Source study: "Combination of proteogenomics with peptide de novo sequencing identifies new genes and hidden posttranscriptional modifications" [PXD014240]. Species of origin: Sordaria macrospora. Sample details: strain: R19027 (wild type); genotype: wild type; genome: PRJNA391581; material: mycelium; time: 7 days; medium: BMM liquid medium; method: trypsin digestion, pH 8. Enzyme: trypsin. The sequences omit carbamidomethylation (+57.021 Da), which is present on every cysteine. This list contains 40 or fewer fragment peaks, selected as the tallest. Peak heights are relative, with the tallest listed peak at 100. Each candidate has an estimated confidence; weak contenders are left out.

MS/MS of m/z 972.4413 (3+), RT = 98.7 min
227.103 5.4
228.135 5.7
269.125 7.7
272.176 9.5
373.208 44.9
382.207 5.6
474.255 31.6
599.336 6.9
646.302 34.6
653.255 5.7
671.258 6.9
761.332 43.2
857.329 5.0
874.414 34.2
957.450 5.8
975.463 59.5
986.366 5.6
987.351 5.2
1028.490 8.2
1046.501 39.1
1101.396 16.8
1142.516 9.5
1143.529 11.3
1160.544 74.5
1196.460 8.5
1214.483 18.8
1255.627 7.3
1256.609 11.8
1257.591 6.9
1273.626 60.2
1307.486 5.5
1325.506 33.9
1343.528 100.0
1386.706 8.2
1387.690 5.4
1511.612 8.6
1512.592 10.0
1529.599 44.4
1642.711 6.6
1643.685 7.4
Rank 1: GGPGGSEEGEEDLEWIINATIDGDTPEK
Chance of being right: 99%
Also possible: none close
Mods: none; Precursor error: +1.0 ppm; Matched intensity: 89%; Cleavages seen: 17 of 27; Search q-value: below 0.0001; Neutral mass: 2914.302 Da; Residues whose order the peaks leave open: G1-G4, G5-E8, G9-E10, G23-D24, P26-K28
Peak annotations:
373.208	y3
474.255	y4
646.302	y6
761.332	y7
874.414	y8
975.463	y9
1046.501	y10
1160.544	y11
1273.626	y12
1386.706	y13
269.125	b4
671.258	b8
857.329	b10
986.366	b11
1101.396	b12
1214.483	b13
1343.528	b14
1529.599	b15
957.450	y9-H2O
1028.490	y10-H2O
1143.529	y11-NH3
1255.627	y12-H2O
1256.609	y12-NH3
653.255	b8-H2O
1196.460	b13-H2O
1325.506	b14-H2O
227.103	internal PE
228.135	internal IN